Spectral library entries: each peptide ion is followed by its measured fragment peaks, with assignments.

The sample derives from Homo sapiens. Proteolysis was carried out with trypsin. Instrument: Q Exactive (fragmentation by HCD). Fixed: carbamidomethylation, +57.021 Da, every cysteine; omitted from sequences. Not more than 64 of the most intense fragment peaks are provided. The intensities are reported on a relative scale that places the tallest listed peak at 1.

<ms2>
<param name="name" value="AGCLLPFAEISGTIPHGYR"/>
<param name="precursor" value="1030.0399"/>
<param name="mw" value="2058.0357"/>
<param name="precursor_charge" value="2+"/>
<mz_array>147.105 159.093 175.121 289.100 311.175 357.170 374.191 400.235 402.182 436.253 445.219 470.250 472.242 487.281 515.268 521.248 569.307 578.278 620.311 629.318 693.339 731.354 748.374 750.376 772.906 773.397 792.363 855.437 860.768 861.104 861.389 900.463 915.961 916.467 916.943 944.466 965.487 981.483 987.517 988.501 1032.544 1100.574 1141.582 1144.595 1164.611 1168.663 1169.632 1181.588 1229.653 1242.604 1267.717 1273.674 1290.567 1291.131 1291.651 1300.657 1370.694 1484.717 1517.774 1527.786 1536.795 1544.773 1631.799 1658.816</mz_array>
<intensity_array>0.098 0.186 0.092 0.291 0.192 0.090 0.098 0.121 0.239 0.055 0.093 0.085 0.068 0.129 0.104 0.062 0.056 0.060 0.078 0.318 0.083 0.070 0.141 0.073 0.140 0.101 0.062 0.078 0.093 0.232 0.225 0.092 0.079 0.156 0.054 0.063 0.068 0.055 0.195 0.117 0.061 0.144 0.061 0.486 0.054 0.311 0.154 0.084 0.126 0.071 0.100 0.062 0.066 0.094 0.099 0.133 0.686 0.171 0.070 0.062 0.060 1.000 0.081 0.066</intensity_array>
<ann>"" "" "y1" "b3" "" "" "" "" "b4" "" "" "" "" "" "b5" "" "" "" "" "y5" "" "" "" "" "y14^2" "" "" "" "" "" "" "y8" "" "" "" "" "" "" "y9" "" "" "y10" "b11-H2O" "" "" "" "" "" "" "" "" "" "" "" "" "y12" "" "" "" "b15" "" "y14" "" ""</ann>
</ms2>
Probability: 0.99

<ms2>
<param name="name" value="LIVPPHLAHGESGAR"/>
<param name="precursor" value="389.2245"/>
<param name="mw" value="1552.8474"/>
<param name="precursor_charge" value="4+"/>
<mz_array>110.073 115.088 120.082 126.057 129.104 130.088 136.077 147.114 166.063 169.135 175.121 176.111 185.166 195.118 197.132 199.183 201.127 212.026 213.164 221.133 223.158 226.124 227.178 235.121 249.164 251.155 272.172 276.171 304.174 313.186 322.193 327.187 329.199 345.516 348.207 350.186 357.170 372.202 377.865 410.216 445.268 449.233 458.247 494.243 499.302 500.291 508.773 514.266 516.300 517.766 519.257 529.312 557.292 566.293 569.344 576.281 614.822 647.354 688.338 713.336 714.349 784.376 897.470 898.459</mz_array>
<intensity_array>0.419 0.060 0.726 0.101 0.247 0.060 0.349 0.160 0.126 0.251 0.297 0.073 0.304 0.106 0.150 0.775 0.068 0.093 0.078 0.059 0.092 0.052 0.193 0.534 0.081 0.145 0.093 0.125 0.058 0.107 0.061 0.114 0.104 0.217 0.071 0.084 0.193 0.074 0.436 0.939 0.052 0.176 0.228 0.087 0.060 0.243 0.412 0.063 0.094 0.494 0.099 0.062 0.094 1.000 0.056 0.368 0.512 0.071 0.075 0.224 0.073 0.388 0.303 0.168</intensity_array>
<ann>"immonium H" "" "" "" "" "" "" "" "" "int(VP-CO)" "y1" "" "int(IV-CO)" "" "int(VP)" "a2" "" "" "int(IV)" "" "int(HL-CO)" "" "b2" "int(PH)" "" "int(HL)" "" "" "" "" "int(HLA)" "" "" "y10^3" "int(PHL)" "" "y7^2" "y4-H2O" "y11^3" "y12^3" "" "y9^2" "" "" "" "" "" "" "int(PPHLA)" "y10^2" "y5" "" "y11-H2O^2" "y11^2" "" "y6" "y12^2" "" "" "y7" "" "y8" "y9" ""</ann>
</ms2>
Probability: 0.99

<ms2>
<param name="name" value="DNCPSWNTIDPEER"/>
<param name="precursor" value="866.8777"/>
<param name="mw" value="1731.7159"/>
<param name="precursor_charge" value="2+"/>
<mz_array>129.104 133.044 136.077 147.114 175.120 185.093 201.126 225.098 229.120 230.079 247.106 304.166 346.122 353.166 390.111 423.227 445.189 506.782 522.297 530.264 592.268 645.289 663.326 672.320 711.867 712.360 721.313 727.418 728.397 734.372 743.310 752.348 758.376 814.416 816.906 825.381 826.405 827.377 849.410 850.406 859.419 956.446 971.499 973.471 988.437 989.423 990.437 1012.543 1079.471 1080.498 1103.514 1159.549 1187.591 1196.620 1217.547 1218.531 1246.604 1247.581 1290.607 1326.606 1343.640 1345.680 1346.590 1461.645</mz_array>
<intensity_array>0.160 0.295 0.080 0.101 0.143 0.092 0.131 0.117 0.067 0.198 0.194 0.144 0.186 0.090 0.230 0.179 0.142 0.113 0.084 1.000 0.064 0.265 0.062 0.123 0.070 0.078 0.090 0.171 0.066 0.085 0.060 0.062 0.132 0.123 0.101 0.083 0.137 0.098 0.134 0.156 0.203 0.062 0.075 0.369 0.060 0.126 0.193 0.132 0.070 0.155 0.061 0.138 0.063 0.127 0.059 0.119 0.101 0.073 0.087 0.062 0.542 0.147 0.087 0.081</intensity_array>
<ann>"" "immonium C(cam)" "" "" "y1" "int(PS)" "int(ID-CO)" "" "int(ID)" "b2" "" "y2" "" "" "b3" "" "" "" "" "y4" "" "y5" "y11-H2O^2" "y11^2" "" "" "" "" "" "" "" "y12^2" "y6" "" "" "" "" "" "" "" "y7" "y8-NH3" "" "y8" "" "" "" "" "" "" "" "y9" "" "" "" "" "" "" "" "y11-NH3" "y11" "" "" ""</ann>
</ms2>
Probability: 0.99